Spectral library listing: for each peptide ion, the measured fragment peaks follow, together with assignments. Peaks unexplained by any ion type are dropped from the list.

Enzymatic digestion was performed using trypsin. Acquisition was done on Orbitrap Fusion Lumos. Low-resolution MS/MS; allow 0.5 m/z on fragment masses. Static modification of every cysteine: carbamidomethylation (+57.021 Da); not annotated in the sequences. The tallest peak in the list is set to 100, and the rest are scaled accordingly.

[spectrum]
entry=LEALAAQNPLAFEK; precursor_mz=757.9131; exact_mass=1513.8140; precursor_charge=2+
m/z | int | Annotation
129.10 | 38 | y(1)-H2O+
147.09 | 28 | y(1)+
215.20 | 43 | a(2)+
243.19 | 80 | b(2)+
314.26 | 100 | b(3)+
399.27 | 18 | a(4)+
423.22 | 25 | y(3)+
427.32 | 17 | b(4)+
470.27 | 14 | a(5)+
494.30 | 19 | y(4)+
704.40 | 50 | y(6)+
818.40 | 26 | y(7)+
929.50 | 13 | y(8)-NH3+
946.44 | 24 | y(8)+
1017.54 | 45 | y(9)+
1088.56 | 47 | y(10)+
Estimated confidence: almost certain

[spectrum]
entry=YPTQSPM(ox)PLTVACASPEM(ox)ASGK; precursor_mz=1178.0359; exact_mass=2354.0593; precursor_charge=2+
m/z | int | Annotation
204.23 | 17 | y(2)+
233.15 | 31 | a(2)+
261.04 | 22 | b(2)+
291.21 | 45 | y(3)+
344.20 | 20 | b(3)-H2O+ or y(4)-H2O+
362.21 | 54 | y(4)+ or b(3)+
472.23 | 27 | b(4)-H2O+
490.24 | 37 | b(4)+
509.38 | 25 | y(5)+
549.31 | 34 | a(5)+
559.32 | 36 | b(5)-H2O+
577.32 | 74 | b(5)+
578.28 | 24 | b(5)+ 13C
717.37 | 18 | y(7)-H2O+
735.36 | 100 | y(7)+
736.37 | 41 | y(7)+ 13C
804.41 | 14 | y(8)-H2O+ or b(7)-NH3+
821.32 | 31 | b(7)+
822.43 | 64 | y(8)+
823.40 | 24 | y(8)+ 13C
893.33 | 21 | y(9)+
1053.46 | 23 | y(10)+
1124.44 | 39 | y(11)+
Estimated confidence: almost certain

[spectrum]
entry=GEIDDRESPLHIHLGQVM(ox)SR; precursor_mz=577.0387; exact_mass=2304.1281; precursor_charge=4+
m/z | int | Annotation
110.12 | 58 | immonium H
159.11 | 100 | a(2)+
175.12 | 22 | y(1)+
187.14 | 83 | b(2)+
408.36 | 22 | b(7)++
472.49 | 51 | y(8)++
491.27 | 43 | y(4)-NH3+ or b(9)-H2O++
597.56 | 24 | y(10)++
631.32 | 73 | y(16)+++
669.79 | 93 | y(17)+++
693.37 | 41 | y(6)+
694.32 | 25 | y(6)+ 13C
702.65 | 22 | y(12)++
806.44 | 27 | y(7)+
Estimated confidence: almost certain

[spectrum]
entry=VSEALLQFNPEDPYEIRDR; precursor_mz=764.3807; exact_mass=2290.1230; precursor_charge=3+
m/z | int | Annotation
169.10 | 14 | b(2)-H2O+
175.15 | 26 | y(1)+
187.18 | 23 | b(2)+
288.19 | 39 | a(3)+
298.18 | 30 | b(3)-H2O+
316.13 | 14 | b(3)+
369.22 | 8 | b(4)-H2O+
387.20 | 22 | b(4)+
474.87 | 100 | y(7)++
482.29 | 9 | b(5)-H2O+
500.24 | 13 | b(5)+
532.45 | 11 | y(8)++
645.28 | 20 | y(10)++
702.56 | 29 | y(11)++ or y(17)+++
776.31 | 38 | y(12)++
840.34 | 45 | y(13)++
896.74 | 78 | y(14)++
930.49 | 20 | y(7)-H2O+
931.52 | 13 | y(7)-H2O+ 13C
948.48 | 52 | y(7)+
949.48 | 28 | y(7)+ 13C
953.34 | 34 | y(15)++
1053.30 | 15 | y(17)++
Estimated confidence: almost certain